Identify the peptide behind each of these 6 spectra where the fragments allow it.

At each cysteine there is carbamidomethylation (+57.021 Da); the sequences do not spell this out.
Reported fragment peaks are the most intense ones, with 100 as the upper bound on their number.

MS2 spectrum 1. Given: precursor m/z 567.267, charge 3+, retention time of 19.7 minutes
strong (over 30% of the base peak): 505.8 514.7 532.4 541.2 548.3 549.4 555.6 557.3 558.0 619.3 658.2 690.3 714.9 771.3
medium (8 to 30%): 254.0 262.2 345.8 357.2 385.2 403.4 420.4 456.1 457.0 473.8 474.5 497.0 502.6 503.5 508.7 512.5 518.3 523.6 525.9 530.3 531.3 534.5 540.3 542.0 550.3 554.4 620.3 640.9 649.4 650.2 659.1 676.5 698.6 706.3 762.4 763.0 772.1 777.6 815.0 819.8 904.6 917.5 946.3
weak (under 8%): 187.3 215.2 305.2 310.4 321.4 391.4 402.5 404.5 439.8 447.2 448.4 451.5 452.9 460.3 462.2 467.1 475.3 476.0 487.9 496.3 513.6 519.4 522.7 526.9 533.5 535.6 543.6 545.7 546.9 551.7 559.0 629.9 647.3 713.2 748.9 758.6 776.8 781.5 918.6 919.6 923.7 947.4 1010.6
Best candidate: ASLIGHSDNN[+0.9840]AAQDTGK, 65% or ASLIGHSDN[+0.9840]NAAQDTGK, 35%
Assignments under the best match: 305.2 (y3); 345.8 (y7(2+)); 385.2 (b4); 391.4 (b8(2+)); 403.4 (y8(2+)); 420.4 (y12(3+) or y4); 448.4 (b9(2+)); 460.3 (y9(2+)); 505.8 (b10(2+)); 514.7 (y15(3+)); 530.3 (y5-H2O); 531.3 (y5-NH3); 532.4 (b11-H2O(2+)); 541.2 (b11(2+)); 548.3 (y5); 619.3 (y6); 620.3 (y6+i); 629.9 (y12(2+)); 640.9 (b13(2+)); 658.2 (y13(2+)); 690.3 (y7); 698.6 (b14(2+)); 714.9 (y14(2+)); 748.9 (b15(2+)); 771.3 (y15(2+)); 777.6 (b16(2+)); 781.5 (b8); 815.0 (y16(2+)); 919.6 (y9); 1010.6 (b10)

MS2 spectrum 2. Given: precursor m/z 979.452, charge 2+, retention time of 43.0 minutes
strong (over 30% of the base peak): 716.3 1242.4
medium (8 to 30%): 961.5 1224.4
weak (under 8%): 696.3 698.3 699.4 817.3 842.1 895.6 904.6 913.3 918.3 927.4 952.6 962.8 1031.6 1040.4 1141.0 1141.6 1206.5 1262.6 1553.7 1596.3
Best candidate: SAVFQYSGSLTTPPCTQN, 90%
Assignments: 696.3 (b6); 716.3 (y6); 817.3 (y7); 918.3 (y8); 927.4 (b9); 1040.4 (b10); 1141.6 (b11); 1224.4 (b12-H2O); 1242.4 (b12); 1262.6 (y12)

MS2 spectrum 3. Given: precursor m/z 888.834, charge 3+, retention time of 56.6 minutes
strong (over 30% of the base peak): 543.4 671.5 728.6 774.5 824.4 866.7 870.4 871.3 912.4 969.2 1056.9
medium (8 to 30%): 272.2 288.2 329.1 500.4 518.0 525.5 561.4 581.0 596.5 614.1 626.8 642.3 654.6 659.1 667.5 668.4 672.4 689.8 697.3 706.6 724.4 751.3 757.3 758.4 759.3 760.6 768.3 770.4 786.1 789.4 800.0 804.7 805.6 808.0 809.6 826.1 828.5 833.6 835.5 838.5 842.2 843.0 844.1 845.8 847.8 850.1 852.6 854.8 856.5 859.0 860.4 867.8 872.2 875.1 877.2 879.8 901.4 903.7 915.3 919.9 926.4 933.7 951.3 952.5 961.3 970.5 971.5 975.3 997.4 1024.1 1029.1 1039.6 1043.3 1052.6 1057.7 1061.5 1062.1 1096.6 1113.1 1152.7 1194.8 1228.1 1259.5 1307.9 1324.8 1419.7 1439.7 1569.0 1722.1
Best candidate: EVIVSAGSVQSPGILE[+14.0157]LSGVGQPSVLK, 40%
Assignments: 543.4 (y5); 671.5 (y6); 672.4 (y6+i); 728.6 (y7); 804.7 (y16(2+)); 809.6 (y8-H2O); 847.8 (b17(2+)); 912.4 (y18(2+)); 919.9 (b19(2+)); 969.2 (b20(2+)); 971.5 (y10); 1039.6 (b11-H2O); 1113.1 (y23(2+)); 1324.8 (b14)

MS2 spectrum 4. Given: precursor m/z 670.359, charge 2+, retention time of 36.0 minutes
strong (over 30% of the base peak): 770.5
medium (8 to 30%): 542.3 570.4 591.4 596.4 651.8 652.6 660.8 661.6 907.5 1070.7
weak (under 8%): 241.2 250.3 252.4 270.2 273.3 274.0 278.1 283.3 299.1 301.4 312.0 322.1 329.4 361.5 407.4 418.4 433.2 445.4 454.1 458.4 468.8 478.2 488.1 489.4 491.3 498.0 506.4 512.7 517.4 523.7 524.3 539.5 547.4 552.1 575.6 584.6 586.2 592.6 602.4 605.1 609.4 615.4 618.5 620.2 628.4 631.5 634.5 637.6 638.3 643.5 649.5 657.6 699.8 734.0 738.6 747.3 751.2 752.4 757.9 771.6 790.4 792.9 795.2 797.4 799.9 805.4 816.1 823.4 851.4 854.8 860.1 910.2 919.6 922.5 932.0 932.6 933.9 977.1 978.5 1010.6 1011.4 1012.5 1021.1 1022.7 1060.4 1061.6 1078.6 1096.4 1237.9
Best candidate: [+27.9949]-IQYHPALAVGSR, 85%
Assignments: 270.2 (b2); 418.4 (y4); 433.2 (b3); 489.4 (y5); 542.3 (a4); 570.4 (b4); 602.4 (y6); 649.5 (b5-H2O); 661.6 (precursor-H2O(2+)); 770.5 (y8); 771.6 (y8+i); 851.4 (b7); 907.5 (y9); 922.5 (b8); 1061.6 (b10-NH3); 1070.7 (y10)

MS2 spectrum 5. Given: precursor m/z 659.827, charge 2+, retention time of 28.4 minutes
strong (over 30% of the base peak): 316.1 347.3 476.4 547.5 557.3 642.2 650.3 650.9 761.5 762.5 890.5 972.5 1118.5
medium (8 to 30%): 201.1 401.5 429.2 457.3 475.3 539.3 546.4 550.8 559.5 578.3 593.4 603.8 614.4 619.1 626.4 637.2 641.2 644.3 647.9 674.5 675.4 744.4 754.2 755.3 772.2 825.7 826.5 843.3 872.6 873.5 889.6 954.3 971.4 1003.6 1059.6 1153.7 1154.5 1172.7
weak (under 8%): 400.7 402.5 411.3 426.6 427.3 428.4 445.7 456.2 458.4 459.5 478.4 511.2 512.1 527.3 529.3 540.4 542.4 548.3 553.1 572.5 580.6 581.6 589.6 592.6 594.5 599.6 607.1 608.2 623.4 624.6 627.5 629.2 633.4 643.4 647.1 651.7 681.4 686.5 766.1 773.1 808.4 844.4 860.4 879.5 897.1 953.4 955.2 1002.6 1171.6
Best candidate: AEDLQSQAQ[+0.9840]SLK, 75% or AEDLQSQ[+0.9840]AQSLK, 20%
Assignments under the best match: 201.1 (b2); 316.1 (b3); 347.3 (y3); 411.3 (b4-H2O); 429.2 (b4); 476.4 (y4); 539.3 (b5-H2O); 547.5 (y5); 557.3 (b5); 626.4 (b6-H2O); 644.3 (b6); 650.9 (precursor-H2O(2+)); 675.4 (y6); 744.4 (y7-H2O or a7); 755.3 (b7-NH3); 762.5 (y7); 772.2 (b7); 773.1 (b7+i); 843.3 (b8); 844.4 (b8+i); 890.5 (y8); 972.5 (b9); 1003.6 (y9); 1059.6 (b10); 1118.5 (y10); 1154.5 (b11-H2O); 1172.7 (b11)

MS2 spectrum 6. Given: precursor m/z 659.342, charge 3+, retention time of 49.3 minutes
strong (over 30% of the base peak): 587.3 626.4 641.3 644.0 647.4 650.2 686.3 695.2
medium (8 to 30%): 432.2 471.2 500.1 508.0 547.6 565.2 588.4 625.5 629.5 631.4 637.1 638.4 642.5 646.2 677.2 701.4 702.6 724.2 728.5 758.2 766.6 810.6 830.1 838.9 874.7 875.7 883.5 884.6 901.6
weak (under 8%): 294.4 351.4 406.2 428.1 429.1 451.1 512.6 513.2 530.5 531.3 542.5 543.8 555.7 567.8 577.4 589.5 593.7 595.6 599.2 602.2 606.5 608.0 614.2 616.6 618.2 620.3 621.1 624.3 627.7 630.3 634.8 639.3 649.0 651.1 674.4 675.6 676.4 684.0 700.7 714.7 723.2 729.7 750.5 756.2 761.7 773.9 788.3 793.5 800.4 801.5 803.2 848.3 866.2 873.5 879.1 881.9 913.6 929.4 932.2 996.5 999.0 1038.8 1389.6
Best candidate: [+27.9949]-TVAGSSLGFNINTVPNTGAK, 85%
Assignments: 508.0 (y10(2+)); 513.2 (b6-H2O); 565.2 (y11(2+)); 587.3 (y6); 588.4 (y6+i); 626.4 (b7-H2O); 629.5 (y12-H2O(2+)); 638.4 (y12(2+)); 644.0 (b7); 646.2 (b13(2+)); 686.3 (y7); 695.2 (b14(2+)); 701.4 (b8); 810.6 (y16(2+)); 830.1 (y17-H2O(2+)); 838.9 (y17(2+)); 848.3 (b9); 874.7 (y18(2+)); 883.5 (y9-H2O); 884.6 (y9-H2O+i); 901.6 (y9); 1389.6 (b14)

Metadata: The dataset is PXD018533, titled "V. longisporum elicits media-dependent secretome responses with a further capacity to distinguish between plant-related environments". In terms of species, the sample is from Verticillium longisporum. Recorded for this sample: strain: Vl43; material: culture supernatant (exoproteome); medium: simulated xylem medium; time: 4 days in test medium after 4 days pre-culture. Digestion protease: trypsin. The fragmentation method was CID, and the measurements were made on LTQ Orbitrap Velos. Expect fragment mass errors of up to 0.5 m/z.